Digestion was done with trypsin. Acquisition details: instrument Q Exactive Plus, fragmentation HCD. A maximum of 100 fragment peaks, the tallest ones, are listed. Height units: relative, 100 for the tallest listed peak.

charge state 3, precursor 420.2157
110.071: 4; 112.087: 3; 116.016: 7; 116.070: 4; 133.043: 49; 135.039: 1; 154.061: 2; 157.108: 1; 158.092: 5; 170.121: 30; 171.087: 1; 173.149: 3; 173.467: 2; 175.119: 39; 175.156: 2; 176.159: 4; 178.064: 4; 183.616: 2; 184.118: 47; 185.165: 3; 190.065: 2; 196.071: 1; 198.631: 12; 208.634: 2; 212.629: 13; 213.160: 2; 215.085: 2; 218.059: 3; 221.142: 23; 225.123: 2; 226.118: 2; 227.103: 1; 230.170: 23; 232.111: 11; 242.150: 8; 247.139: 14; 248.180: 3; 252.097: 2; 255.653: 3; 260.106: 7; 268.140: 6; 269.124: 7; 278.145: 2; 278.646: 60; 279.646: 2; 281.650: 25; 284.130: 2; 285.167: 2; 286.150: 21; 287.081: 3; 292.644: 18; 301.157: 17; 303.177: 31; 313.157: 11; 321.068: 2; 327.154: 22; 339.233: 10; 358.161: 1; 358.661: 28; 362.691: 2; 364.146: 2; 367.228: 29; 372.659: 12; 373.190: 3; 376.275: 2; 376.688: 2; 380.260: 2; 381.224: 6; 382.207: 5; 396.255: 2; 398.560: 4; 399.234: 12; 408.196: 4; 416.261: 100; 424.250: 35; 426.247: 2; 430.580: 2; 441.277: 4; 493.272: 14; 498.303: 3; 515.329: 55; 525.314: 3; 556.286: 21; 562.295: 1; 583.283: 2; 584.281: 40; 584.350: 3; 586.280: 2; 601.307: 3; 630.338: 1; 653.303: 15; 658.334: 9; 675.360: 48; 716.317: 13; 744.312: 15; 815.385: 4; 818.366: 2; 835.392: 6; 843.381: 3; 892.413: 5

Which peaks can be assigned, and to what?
{"175.119": "y1 +R", "303.177": "y2 +Q", "416.261": "y3 +L", "208.634": "y3²⁺", "515.329": "y4 +V", "675.360": "y5 +C(+57.02)", "835.392": "y6 +C(+57.02)", "892.413": "y7 +G", "367.228": "b1 +(+229.16)-H", "184.118": "b1²⁺", "424.250": "b2 +G", "212.629": "b2²⁺", "584.281": "b3 +C(+57.02)", "292.644": "b3²⁺", "744.312": "b4 +C(+57.02)", "372.659": "b4²⁺", "843.381": "b5 +V", "157.108": "y1-H2O", "158.092": "y1-NH3", "285.167": "y2-H2O", "286.150": "y2-NH3", "399.234": "y3-NH3", "498.303": "y4-NH3", "658.334": "y5-NH3", "818.366": "y6-NH3", "339.233": "a1", "396.255": "a2", "556.286": "a3", "716.317": "a4", "815.385": "a5", "185.165": "internal-VL-CO", "190.065": "internal-GC(+57.02)-CO", "213.160": "internal-VL", "218.059": "internal-GC(+57.02)", "232.111": "internal-C(+57.02)V-CO", "242.150": "internal-LQ", "260.106": "internal-C(+57.02)V", "321.068": "internal-C(+57.02)C(+57.02)", "373.190": "internal-C(+57.02)VL", "110.071": "immonium H", "112.087": "immonium R-NH3", "133.043": "immonium C(cam)", "230.170": "whole tag"}

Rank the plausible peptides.
#1 (+229.16)-HGC(+57.02)C(+57.02)VLQR (0.99)

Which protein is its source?
Pumilio domain-containing protein (CTHT_0002090, G0RZ87, Chaetomium thermophilum), residues 751 to 758.

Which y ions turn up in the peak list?
y1, y2, y3, y4, y5, y6 and y7.

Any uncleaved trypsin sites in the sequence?
Missed cleavages: none.

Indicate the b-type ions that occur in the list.
b1, b2, b3, b4 and b5.